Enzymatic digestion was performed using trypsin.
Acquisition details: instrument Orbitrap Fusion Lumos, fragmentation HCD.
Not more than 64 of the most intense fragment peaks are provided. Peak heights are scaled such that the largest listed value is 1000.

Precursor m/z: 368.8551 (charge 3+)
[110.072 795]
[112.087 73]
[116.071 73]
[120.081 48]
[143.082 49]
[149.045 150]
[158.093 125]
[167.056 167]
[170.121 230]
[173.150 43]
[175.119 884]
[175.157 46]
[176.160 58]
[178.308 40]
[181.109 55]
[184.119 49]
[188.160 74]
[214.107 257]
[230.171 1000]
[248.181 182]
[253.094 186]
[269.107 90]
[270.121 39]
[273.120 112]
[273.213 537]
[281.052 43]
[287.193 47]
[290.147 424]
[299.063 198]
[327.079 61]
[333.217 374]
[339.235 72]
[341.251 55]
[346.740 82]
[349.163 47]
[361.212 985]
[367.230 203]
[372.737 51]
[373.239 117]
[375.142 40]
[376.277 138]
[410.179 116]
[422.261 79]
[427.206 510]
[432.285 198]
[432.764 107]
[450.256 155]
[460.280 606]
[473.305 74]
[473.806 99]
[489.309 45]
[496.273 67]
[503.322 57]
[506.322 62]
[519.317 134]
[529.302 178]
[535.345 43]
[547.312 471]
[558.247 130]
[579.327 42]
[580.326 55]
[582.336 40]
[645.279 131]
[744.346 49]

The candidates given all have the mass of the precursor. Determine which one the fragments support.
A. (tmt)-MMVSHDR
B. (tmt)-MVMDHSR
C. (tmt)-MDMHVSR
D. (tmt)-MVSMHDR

Answer: D

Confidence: secure
Assigned peaks:
  175.119 y1
  290.147 y2
  427.206 y3
  214.107 y3++
  558.247 y4
  645.279 y5
  744.346 y6
  361.212 b1
  460.280 b2
  547.312 b3
  158.093 y1-NH3
  273.120 y2-NH3
  410.179 y3-NH3
  529.302 b3-H2O
  333.217 a1
  432.285 a2
  519.317 a3
  253.094 internal HD
  269.107 internal MH
  110.072 imm(H)
  112.087 imm(R-NH3)
  230.171 cleaved tag